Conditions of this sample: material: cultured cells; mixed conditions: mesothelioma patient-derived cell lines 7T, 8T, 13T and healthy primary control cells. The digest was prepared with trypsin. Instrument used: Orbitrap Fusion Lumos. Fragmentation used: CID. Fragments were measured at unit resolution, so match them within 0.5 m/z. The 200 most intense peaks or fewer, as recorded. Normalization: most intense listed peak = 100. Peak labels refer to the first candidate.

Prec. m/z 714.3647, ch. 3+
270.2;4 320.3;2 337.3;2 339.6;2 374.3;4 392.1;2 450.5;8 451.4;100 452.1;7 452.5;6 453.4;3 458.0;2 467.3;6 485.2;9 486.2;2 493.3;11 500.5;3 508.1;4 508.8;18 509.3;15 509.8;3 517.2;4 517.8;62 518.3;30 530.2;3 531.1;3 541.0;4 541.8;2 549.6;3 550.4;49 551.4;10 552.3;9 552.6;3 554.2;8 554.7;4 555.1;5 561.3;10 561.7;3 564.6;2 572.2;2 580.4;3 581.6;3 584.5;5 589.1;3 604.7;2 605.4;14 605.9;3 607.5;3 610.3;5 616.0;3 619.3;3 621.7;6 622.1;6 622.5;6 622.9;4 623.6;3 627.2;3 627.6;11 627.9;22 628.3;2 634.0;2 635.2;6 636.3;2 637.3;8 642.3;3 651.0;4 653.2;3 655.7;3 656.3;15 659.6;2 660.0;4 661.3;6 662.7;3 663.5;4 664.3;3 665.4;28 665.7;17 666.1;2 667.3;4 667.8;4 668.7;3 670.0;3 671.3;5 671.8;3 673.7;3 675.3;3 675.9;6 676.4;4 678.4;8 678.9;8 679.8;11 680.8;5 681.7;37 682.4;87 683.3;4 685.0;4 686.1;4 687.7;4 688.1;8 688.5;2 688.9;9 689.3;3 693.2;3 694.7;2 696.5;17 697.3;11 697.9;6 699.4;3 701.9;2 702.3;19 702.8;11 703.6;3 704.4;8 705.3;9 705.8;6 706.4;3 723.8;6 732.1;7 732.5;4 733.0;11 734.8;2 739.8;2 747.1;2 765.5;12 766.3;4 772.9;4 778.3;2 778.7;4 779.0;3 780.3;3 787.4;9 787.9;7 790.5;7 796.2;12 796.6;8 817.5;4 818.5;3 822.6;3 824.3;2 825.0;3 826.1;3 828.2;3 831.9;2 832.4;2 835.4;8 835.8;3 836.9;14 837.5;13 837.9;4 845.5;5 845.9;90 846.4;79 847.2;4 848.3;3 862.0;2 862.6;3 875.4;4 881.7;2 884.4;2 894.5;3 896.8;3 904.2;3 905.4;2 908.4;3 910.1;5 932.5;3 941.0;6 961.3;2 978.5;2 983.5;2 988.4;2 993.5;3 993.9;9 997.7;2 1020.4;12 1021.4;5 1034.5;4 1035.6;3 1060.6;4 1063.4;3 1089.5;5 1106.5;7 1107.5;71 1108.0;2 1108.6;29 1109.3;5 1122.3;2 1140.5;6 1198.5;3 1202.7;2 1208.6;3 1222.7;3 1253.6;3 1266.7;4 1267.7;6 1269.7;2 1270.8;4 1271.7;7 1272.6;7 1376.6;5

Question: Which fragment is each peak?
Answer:
y_1 +K[+304.2071]	451.4
y_2 +V	550.4
y_4 +SQ	765.5
y_7^2+ +PGD	517.8
y_8^2+ +S	561.3
b_2 +[+304.2071]-ST	493.3
b_5 +PAE	790.5
b_7 +DD	1020.4
b_8 +S	1107.5
b_8^2+	554.2
b_11 +PGD	1376.6
b_11^2+	688.9
b_13^2+ +SQ	796.6
b_14^2+ +V	845.9
y_7-H2O^2+	508.8
b_11-H2O^2+	679.8
b_13-H2O^2+	787.4
b_14-H2O^2+	836.9
y_2 iso1	551.4
b_7 iso1	1021.4

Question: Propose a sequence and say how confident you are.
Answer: [+304.2071]-STPAEDDSPGDSQVK[+304.2071]
Estimated probability: 99%

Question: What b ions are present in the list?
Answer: b2, b5, b7, b8, b11, b13 and b14.

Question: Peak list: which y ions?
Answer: y1, y2, y4, y7 and y8.

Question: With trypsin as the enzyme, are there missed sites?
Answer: No.